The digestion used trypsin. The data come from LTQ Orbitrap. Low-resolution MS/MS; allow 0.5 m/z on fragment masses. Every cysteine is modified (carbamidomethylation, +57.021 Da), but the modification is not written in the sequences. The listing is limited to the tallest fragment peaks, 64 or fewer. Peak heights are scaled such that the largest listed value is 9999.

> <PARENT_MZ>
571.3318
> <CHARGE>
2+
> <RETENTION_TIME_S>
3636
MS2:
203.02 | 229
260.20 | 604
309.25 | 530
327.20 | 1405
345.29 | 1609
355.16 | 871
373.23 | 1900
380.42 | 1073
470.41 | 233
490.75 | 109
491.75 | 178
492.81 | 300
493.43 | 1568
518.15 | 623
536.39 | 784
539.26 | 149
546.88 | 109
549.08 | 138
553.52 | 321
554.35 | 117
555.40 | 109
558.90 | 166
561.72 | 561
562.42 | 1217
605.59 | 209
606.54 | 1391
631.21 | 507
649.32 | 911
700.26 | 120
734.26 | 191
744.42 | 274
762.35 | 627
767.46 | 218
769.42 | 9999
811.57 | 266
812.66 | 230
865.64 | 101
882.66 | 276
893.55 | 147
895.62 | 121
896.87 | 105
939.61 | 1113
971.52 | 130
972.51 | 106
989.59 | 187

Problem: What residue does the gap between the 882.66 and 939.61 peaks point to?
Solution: Difference 56.95, in line with glycine (G) (residue mass 57.02).

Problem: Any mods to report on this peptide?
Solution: Yes, list a heavy SILAC label on K10.

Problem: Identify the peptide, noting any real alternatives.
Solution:
1. SDGIYIINLK(+6): 99%

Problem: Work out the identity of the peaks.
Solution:
203.02  b(2)
260.20  b(3)
345.29  a(4)
355.16  b(4)-H2O
373.23  b(4)
380.42  y(3)
470.41  y(8)²⁺
493.43  y(4)
518.15  b(5)-H2O
536.39  b(5)
562.42  precursor-H2O²⁺
606.54  y(5)
631.21  b(6)-H2O
649.32  b(6)
744.42  b(7)-H2O
762.35  b(7)
769.42  y(6)
882.66  y(7)
939.61  y(8)

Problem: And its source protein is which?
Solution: Small ribosomal subunit protein uS2 (Rpsa, P14206), residues 43 to 52.

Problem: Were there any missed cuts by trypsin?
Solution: No, none.